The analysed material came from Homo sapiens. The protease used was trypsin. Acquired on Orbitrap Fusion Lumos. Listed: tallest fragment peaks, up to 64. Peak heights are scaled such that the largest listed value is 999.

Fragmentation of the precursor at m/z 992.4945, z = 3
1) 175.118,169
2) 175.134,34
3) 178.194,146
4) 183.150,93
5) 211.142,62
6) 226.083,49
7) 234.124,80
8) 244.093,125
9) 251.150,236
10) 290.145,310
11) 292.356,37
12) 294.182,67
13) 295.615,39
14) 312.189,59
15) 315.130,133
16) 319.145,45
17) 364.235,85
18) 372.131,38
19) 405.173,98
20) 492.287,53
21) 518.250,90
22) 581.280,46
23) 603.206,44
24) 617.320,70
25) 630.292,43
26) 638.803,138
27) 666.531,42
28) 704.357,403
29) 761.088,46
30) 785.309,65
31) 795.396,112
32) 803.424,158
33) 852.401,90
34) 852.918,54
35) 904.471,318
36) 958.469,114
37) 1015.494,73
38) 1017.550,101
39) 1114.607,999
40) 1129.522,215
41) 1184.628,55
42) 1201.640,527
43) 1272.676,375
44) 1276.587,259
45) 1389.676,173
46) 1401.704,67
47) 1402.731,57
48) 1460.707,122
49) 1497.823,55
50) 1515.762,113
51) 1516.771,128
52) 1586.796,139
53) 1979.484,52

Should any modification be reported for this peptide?
No modification to report.

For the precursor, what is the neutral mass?
Applying (m/z − 1.00728) × 3 yields 2974.462 Da.

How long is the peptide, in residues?
It has 27 residues.

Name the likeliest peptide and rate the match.
LHLQSTDYGNFLANEASPLTVSVIDDR
ID confidence: very strong, 99%
Alternatives: none found

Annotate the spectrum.
| m/z | ion |
|---|---|
| 175.118 | y1 |
| 290.145 | y2 |
| 405.173 | y3 |
| 518.250 | y4 |
| 617.320 | y5 |
| 704.357 | y6 |
| 803.424 | y7 |
| 904.471 | y8 |
| 1017.550 | y9 |
| 1114.607 | y10 |
| 1201.640 | y11 |
| 1272.676 | y12 |
| 1401.704 | y13 |
| 1515.762 | y14 |
| 1586.796 | y15 |
| 251.150 | b2 |
| 364.235 | b3 |
| 492.287 | b4 |
| 795.396 | b7 |
| 958.469 | b8 |
| 1129.522 | b10 |
| 1276.587 | b11 |
| 638.803 | b11^2+ |
| 1389.676 | b12 |
| 1460.707 | b13 |
| 852.401 | b15^2+ |
| 630.292 | b11-17^2+ |
| 183.150 | internal PL-28 |
| 211.142 | internal PL |
| 226.083 | internal NE-18 |
| 244.093 | internal NE |
| 294.182 | internal PLT-18 |
| 312.189 | internal PLT |
| 315.130 | internal ANE |
| 1516.771 | y14 iso1 |

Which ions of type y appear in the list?
y1, y2, y3, y4, y5, y6, y7, y8, y9, y10, y11, y12, y13, y14 and y15.

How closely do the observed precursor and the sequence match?
We calculate m/z 992.4964, so the error is -1.9 ppm.

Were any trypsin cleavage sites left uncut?
Zero.

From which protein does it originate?
V-type proton ATPase subunit d 1 (ATP6V0D1, P61421), residues 47 to 73.